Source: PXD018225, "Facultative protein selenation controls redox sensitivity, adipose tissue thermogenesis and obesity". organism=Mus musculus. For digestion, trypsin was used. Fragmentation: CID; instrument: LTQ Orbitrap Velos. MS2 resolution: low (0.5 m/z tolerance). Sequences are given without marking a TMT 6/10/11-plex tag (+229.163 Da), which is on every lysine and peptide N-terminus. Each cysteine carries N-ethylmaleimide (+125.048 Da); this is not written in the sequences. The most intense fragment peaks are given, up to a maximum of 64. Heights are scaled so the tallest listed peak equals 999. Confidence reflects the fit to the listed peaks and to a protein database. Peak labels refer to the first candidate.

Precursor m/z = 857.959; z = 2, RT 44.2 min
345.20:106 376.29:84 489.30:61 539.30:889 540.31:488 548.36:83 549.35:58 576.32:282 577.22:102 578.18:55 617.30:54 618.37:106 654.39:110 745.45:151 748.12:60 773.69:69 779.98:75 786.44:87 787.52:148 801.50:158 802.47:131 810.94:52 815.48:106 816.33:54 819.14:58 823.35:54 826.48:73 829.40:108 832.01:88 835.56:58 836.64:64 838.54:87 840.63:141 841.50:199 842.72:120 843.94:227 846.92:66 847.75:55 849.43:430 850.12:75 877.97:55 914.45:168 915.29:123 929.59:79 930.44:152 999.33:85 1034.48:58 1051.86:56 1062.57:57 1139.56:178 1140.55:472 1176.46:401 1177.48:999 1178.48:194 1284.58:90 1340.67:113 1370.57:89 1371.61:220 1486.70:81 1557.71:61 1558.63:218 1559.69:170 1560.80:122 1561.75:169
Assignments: y2+ = 539.30, b9+ = 1176.46, b4+ = 576.32, y7+ = 1139.56, b7+ = 914.45, y4+ = 801.50, b7+ 13C = 915.29, y3+ = 654.39, b1+ = 345.20, b4+ 13C = 577.22, y10+ = 1370.57, b6+ = 786.44, y1+ = 376.29, a4+ = 548.36, y5+ = 929.59, b3+ = 489.30
Peptide call: DSGSPLQFDYK (99%)
Matched intensity: 30%; Bonds covered: 8 of 10; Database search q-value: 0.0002